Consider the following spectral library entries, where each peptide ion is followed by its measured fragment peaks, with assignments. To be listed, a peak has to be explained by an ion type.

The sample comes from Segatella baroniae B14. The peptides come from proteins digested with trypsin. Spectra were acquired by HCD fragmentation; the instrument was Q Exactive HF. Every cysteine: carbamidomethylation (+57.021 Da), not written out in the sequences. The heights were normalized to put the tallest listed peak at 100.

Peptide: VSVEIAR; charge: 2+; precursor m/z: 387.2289
72.081 [100] [imm(V)]
175.119 [50] [y1]
159.113 [25] [a2]
674.383 [22] [y6]
488.283 [20] [y4]
587.351 [16] [y5]
187.108 [15] [b2]
359.240 [13] [y3]
86.097 [11] [imm(L/I)]
201.123 [8] [internal VE-CO]
158.092 [4] [y1-NH3]
229.120 [4] [internal VE]
246.156 [4] [y2]
268.165 [3] [b3-H2O]
316.150 [2] [internal SVE]
169.097 [2] [b2-H2O]
342.211 [2] [y3-NH3]
656.375 [2] [y6-H2O]
470.271 [2] [y4-H2O]
112.087 [2] [imm(R-NH3)]
102.055 [1] [imm(E)]
294.179 [1] [y5++]
84.045 [1] [imm(E-H2O)]
Reliability: confident

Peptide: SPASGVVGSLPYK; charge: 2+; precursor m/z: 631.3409
407.228 [100] [y3]
185.092 [58] [b2]
157.097 [49] [a2]
763.435 [47] [y7]
1006.556 [44] [y10]
256.129 [40] [b3]
664.366 [36] [y6]
919.525 [31] [y9]
1077.593 [28] [y11]
238.118 [17] [b3-H2O]
147.113 [17] [y1]
471.256 [16] [a6]
129.102 [15] [y1-H2O]
587.826 [15] [y12++]
310.176 [14] [y2]
499.250 [14] [b6]
169.097 [13] [internal PA]
141.102 [10] [internal PA-CO]
400.178 [10] [b5]
261.123 [10] [internal PY]
862.506 [10] [y8]
233.128 [10] [internal PY-CO]
520.313 [9] [y4]
136.076 [9] [imm(Y)]
343.160 [9] [b4]
130.086 [8] [y1-NH3]
412.219 [8] [internal PASGV]
325.150 [8] [b4-H2O]
481.240 [7] [b6-H2O]
315.166 [7] [a4]
578.820 [7] [y12-H2O++]
389.218 [7] [y3-H2O]
313.152 [6] [internal PASG]
382.168 [6] [b5-H2O]
607.346 [5] [y5]
244.129 [5] [internal SGV]
837.445 [5] [b10-H2O]
598.316 [3] [b7]
622.343 [3] [precursor-H2O++]
988.550 [3] [y10-H2O]
228.135 [3] [a3]
226.118 [3] [internal SGV-H2O]
511.289 [3] [internal PASGVV]
724.367 [3] [b9-H2O]
159.076 [3] [internal AS]
Reliability: confident

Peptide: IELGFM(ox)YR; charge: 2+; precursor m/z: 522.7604
86.097 [100] [imm(L/I)]
215.139 [53] [a2]
738.392 [41] [y6-CH4SO]
243.133 [40] [b2]
802.390 [27] [y6]
689.306 [25] [y5]
625.308 [23] [y5-CH4SO]
867.434 [11] [y7-CH4SO]
120.081 [8] [imm(F)]
931.433 [7] [y7]
102.055 [6] [imm(E)]
175.119 [5] [y1]
632.286 [5] [y4]
84.045 [5] [imm(E-H2O)]
338.181 [5] [y2]
485.216 [4] [y3]
136.075 [4] [imm(Y)]
568.286 [3] [y4-CH4SO]
401.694 [3] [y6++]
143.118 [2] [internal LG-CO]
171.112 [2] [internal LG]
316.647 [2] [y4++]
421.219 [2] [y3-CH4SO]
225.123 [2] [b2-H2O]
321.155 [2] [y2-NH3]
318.181 [1] [internal LGF]
Reliability: confident

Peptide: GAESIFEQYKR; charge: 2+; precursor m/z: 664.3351
870.446 [100] [y6]
723.377 [32] [y5]
1070.560 [31] [y8]
129.066 [24] [b2]
983.530 [22] [y7]
327.129 [21] [b4-H2O]
594.335 [20] [y4]
175.119 [16] [y1]
101.071 [16] [a2]
345.139 [15] [b4]
102.055 [14] [imm(E)]
535.784 [14] [y8++]
258.108 [10] [b3]
136.076 [10] [imm(Y)]
600.305 [9] [y9++]
435.726 [9] [y6++]
466.276 [9] [y3]
199.071 [8] [internal ES-H2O]
591.300 [7] [y9-H2O++]
440.212 [7] [b5-H2O]
173.128 [7] [internal SI-CO]
217.081 [7] [internal ES]
430.230 [7] [a5]
120.081 [6] [imm(F)]
492.270 [6] [y7++]
1199.600 [6] [y9]
853.420 [5] [y6-NH3]
303.213 [5] [y2]
655.330 [4] [precursor-H2O++]
201.123 [4] [internal SI]
458.226 [3] [b5]
405.174 [3] [internal FEQ]
201.086 [3] [internal AE]
577.312 [3] [y4-NH3]
1181.599 [3] [y9-H2O]
706.354 [2] [y5-NH3]
277.119 [2] [internal FE]
1053.535 [2] [y8-NH3]
Reliability: confident